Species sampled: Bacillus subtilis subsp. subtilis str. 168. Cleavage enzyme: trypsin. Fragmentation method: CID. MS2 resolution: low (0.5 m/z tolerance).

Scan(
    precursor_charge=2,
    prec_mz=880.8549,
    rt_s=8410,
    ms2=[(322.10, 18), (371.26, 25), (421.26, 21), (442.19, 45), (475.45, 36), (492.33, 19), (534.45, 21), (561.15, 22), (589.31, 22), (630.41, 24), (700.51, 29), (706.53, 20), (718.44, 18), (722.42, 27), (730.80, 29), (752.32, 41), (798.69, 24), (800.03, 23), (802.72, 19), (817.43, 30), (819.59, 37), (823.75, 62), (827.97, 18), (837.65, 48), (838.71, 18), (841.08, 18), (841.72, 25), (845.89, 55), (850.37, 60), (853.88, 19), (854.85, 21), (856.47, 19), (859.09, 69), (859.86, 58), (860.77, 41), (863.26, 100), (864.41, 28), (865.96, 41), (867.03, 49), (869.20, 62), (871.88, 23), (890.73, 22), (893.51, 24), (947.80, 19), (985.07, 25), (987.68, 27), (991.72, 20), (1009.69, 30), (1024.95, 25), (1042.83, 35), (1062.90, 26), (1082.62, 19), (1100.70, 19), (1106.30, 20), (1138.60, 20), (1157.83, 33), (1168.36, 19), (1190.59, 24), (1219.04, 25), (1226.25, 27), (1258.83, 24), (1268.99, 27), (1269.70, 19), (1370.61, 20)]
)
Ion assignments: [(492.33, "y4"), (752.32, "y6 +EM"), (589.31, "b5"), (1138.60, "b9"), (1269.70, "b10 +M"), (1370.61, "b11 +T"), (371.26, "b3-H2O"), (442.19, "b4-H2O"), (561.15, "a5"), (871.88, "p-H2O++")]
Interpretation: [Carbamyl]-LMTAEQYEEMTQED, speculative, 30%